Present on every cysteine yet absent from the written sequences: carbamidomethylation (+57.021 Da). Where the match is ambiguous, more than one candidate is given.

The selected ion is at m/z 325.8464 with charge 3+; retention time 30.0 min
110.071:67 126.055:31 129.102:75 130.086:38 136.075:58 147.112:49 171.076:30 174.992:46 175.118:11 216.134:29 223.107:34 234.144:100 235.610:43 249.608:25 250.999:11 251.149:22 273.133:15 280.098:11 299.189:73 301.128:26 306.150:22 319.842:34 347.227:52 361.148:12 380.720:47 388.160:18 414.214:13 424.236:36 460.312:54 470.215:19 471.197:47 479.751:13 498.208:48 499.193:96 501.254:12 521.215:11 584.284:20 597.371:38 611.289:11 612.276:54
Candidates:
1. QSYHLLSK - very high
Chemical formula: C44H70N12O13
Calculated monoisotopic mass: 974.5185 Da
Mass error: -1.2 ppm
Share of listed intensity explained: 77%
Backbone bonds with an ion: 7 of 7
Protein: Protein ABHD18 (ABHD18, Q0P651)
Taxon: Homo sapiens
Neutral mass: 974.517 Da
Assigned peaks:
234.144: y2
499.193: b4-NH3
129.102: y1-H2O
299.189: y5++
110.071: H immonium
136.075: Y immonium
460.312: y4
612.276: b5-NH3
347.227: y3
147.112: y1
498.208: b4-H2O
380.720: y6++
597.371: y5
130.086: y1-NH3
424.236: y7++
319.842: precursor-H2O+++
216.134: y2-H2O
301.128: int YH
249.608: b4-H2O++
251.149: int HL
306.150: b5-H2O++
388.160: int SYH
273.133: int YH-CO
414.214: int YHL
361.148: b3-H2O
611.289: b5-H2O

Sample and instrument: Sample species: Homo sapiens. Fragmentation by HCD.